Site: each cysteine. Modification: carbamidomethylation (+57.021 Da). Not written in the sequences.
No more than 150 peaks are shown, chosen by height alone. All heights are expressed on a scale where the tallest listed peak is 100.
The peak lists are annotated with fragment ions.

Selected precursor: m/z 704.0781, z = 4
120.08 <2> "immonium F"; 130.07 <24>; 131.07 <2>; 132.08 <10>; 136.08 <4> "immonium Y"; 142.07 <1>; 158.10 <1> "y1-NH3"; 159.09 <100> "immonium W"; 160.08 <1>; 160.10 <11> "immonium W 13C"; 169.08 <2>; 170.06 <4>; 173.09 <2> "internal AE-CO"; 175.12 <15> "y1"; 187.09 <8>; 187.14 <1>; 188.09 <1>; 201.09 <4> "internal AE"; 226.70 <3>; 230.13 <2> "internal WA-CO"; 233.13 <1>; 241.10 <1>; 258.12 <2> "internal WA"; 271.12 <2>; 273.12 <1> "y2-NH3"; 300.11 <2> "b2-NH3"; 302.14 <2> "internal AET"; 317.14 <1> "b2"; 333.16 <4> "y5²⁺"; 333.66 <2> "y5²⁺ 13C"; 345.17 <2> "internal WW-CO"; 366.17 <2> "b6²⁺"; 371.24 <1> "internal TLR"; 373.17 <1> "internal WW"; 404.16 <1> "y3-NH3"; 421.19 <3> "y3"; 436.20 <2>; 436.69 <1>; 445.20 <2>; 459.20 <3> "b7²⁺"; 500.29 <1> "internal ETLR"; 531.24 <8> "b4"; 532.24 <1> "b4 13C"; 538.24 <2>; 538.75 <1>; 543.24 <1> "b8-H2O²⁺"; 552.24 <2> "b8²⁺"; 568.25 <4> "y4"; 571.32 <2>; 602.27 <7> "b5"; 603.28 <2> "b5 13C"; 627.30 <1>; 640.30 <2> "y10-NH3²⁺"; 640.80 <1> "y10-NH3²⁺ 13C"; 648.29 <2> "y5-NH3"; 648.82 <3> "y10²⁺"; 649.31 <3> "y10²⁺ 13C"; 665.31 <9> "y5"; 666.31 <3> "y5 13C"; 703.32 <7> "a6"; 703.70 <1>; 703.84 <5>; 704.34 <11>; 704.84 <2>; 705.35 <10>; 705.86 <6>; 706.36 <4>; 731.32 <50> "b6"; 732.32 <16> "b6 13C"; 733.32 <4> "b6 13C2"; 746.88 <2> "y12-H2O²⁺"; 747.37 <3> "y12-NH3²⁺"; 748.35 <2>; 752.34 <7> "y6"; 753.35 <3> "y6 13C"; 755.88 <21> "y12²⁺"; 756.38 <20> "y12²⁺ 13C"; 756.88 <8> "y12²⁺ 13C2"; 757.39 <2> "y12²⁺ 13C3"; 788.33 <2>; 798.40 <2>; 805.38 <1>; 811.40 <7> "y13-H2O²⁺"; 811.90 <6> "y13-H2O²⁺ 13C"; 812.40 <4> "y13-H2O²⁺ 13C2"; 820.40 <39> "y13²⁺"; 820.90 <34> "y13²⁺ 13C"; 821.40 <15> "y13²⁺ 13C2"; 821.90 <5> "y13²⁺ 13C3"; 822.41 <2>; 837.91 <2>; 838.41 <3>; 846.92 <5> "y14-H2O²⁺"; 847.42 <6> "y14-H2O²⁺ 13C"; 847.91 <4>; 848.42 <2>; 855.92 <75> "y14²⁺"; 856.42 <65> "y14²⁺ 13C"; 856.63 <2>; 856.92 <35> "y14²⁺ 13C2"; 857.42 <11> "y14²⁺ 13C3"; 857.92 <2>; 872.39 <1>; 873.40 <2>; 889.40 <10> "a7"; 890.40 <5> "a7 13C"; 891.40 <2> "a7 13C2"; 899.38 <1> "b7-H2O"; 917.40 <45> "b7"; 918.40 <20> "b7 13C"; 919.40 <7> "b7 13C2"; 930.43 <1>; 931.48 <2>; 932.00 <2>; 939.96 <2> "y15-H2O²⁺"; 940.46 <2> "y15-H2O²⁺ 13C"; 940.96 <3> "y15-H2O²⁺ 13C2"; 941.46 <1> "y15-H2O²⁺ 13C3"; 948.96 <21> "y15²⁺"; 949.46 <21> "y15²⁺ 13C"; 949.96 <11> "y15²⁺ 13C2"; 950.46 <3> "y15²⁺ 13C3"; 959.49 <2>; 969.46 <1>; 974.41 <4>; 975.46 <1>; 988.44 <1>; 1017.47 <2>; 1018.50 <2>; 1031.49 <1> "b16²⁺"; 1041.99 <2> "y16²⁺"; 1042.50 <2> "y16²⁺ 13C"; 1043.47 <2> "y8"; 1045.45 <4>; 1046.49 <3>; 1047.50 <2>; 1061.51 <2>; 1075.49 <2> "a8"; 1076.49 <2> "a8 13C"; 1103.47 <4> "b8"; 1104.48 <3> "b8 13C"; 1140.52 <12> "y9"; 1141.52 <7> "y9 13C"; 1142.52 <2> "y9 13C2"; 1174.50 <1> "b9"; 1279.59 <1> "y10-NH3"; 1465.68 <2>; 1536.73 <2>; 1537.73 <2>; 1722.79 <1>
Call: CRVDAEWWAETLRPYQSPFMDR [0.99]
PTMs: only the fixed ones
Elemental formula: C125H181N35O36S2
Intensity explained: 83%
Bond coverage: 16 of 21
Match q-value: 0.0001
Source protein: DNA repair protein complementing XP-C cells (XPC, Q01831)
Location: 596-617
Protein's organism: Homo sapiens
Precursor neutral mass: 2812.283 Da

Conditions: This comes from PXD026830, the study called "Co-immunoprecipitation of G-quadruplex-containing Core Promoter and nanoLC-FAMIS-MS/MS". The sample is from Homo sapiens. Sample conditions: strain: HEK293T; material: nuclear extract; extract: pull-down with biotinylated G4-containing core promoter DNA; treatment: vehicle (DMSO). Proteins were proteolysed with trypsin. Which instrument and fragmentation? Orbitrap Exploris 480 and HCD.